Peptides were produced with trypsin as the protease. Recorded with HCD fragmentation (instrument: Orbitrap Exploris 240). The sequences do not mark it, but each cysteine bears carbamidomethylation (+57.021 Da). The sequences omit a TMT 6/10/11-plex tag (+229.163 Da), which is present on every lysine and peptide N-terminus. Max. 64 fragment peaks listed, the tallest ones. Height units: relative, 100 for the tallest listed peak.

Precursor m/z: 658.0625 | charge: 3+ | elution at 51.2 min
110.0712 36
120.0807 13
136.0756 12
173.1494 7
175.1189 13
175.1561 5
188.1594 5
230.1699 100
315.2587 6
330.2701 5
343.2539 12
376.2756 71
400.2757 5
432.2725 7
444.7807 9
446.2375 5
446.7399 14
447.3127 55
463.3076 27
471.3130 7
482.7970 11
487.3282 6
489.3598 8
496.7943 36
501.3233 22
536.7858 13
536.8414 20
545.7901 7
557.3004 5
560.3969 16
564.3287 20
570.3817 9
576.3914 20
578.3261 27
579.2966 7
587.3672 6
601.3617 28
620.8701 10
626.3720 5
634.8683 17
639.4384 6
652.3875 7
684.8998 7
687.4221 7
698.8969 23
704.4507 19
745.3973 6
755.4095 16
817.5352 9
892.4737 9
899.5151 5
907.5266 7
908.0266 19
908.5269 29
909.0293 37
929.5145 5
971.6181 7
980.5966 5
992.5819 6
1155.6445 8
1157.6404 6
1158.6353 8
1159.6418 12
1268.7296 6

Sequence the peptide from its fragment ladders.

The precursor appears at m/z 658.0625 with charge 3+; its neutral mass is 1971.166 Da.

With water plus a proton (19.018) as the starting point, the y ladder from the C-terminus reads:
y1 376.2756: +357.2578 = K(+229.16)
y2 463.3076: +87.0320 = S
y3 576.3914: +113.0838 = L/I
y4 704.4507: +128.0593 = Q
y5 817.5352: +113.0845 = L/I
y6 980.5966: +163.0614 = Y
Subtracting the last y ion from MH+: 991.58 = unidentified residues

b series, read from the N-terminus, beginning at a proton (1.007):
b ion 992.5819: +991.5746 = unidentified residues
b ion 1155.6445: +163.0626 = Y
b ion 1268.7296: +113.0851 = L/I

Reading, N- to C-terminus: [991.5746]YLQLSK (unresolved stretches are given as masses). L stands for leucine or isoleucine, which have the same mass.

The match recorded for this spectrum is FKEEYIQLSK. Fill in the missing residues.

991.5746 = (+229.16)-FK(+229.16)EE (calculated 991.574)
The whole peptide comes to 1971.165 Da, against 1971.166 measured.

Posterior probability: 99%
Interpreted peaks: 230.1699 (cleaved tag) | 376.2756 (y1) | 496.7943 (b4^2) | 578.3261 (b5^2) | 463.3076 (y2) | 698.8969 (b7^2) | 576.3914 (y3) | 704.4507 (y4) | 634.8683 (b6^2) | 120.0807 (imm(F)) | 136.0756 (imm(Y)) | 817.5352 (y5) | 1155.6445 (b5) | 432.2725 (b3^2) | 652.3875 (parent-NH3^3) | 687.4221 (y4-NH3) | 1268.7296 (b6) | 992.5819 (b4) | 980.5966 (y6)